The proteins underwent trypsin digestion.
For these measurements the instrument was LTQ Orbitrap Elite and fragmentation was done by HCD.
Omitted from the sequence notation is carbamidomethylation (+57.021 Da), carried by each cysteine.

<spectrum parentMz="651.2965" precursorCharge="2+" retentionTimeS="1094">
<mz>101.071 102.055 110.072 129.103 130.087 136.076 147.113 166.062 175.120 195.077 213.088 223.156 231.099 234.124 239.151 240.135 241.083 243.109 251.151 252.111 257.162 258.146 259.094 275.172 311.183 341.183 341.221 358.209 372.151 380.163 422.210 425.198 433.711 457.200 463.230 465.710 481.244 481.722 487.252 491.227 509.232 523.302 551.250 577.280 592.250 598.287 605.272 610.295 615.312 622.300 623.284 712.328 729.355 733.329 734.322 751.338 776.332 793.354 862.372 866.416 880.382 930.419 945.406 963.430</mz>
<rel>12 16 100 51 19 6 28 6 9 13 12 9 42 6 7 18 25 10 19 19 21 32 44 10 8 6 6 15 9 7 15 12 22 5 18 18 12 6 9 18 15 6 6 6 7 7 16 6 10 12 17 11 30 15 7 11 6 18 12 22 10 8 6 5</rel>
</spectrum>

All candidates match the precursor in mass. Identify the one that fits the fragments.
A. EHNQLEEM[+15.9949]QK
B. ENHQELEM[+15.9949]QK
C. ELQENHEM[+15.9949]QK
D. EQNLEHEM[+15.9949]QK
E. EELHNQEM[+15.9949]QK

EELHNQEM[+15.9949]QK, labeled E. Matched b and y ions stand at 7 for A, 6 for B, 6 for C, 8 for D and 12 for E.

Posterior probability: 99%
Fragment ions:
y1	147.113
y2	275.172
y3	422.210
y4	551.250
y6	793.354
y7	930.419
y7²⁺	465.710
b2	259.094
b4	509.232
b5	623.284
b6	751.338
b7	880.382
y1-H2O	129.103
y1-NH3	130.087
y2-H2O	257.162
y2-NH3	258.146
y3-CH4SO	358.209
y4-CH4SO	487.252
y5-CH4SO	615.312
y6-CH4SO	729.355
y6-NH3	776.332
y7-CH4SO	866.416
y7-CH4SO²⁺	433.711
y7-NH3²⁺	457.200
b2-H2O	241.083
b4-H2O	491.227
b5-H2O	605.272
b6-H2O	733.329
b6-NH3	734.322
b7-H2O	862.372
a1	102.055
a2	231.099
a4	481.244
int(LH-CO)	223.156
int(NQ)	243.109
int(LH)	251.151
int(HN)	252.111
int(NQE)	372.151
immonium Q	101.071
immonium H	110.072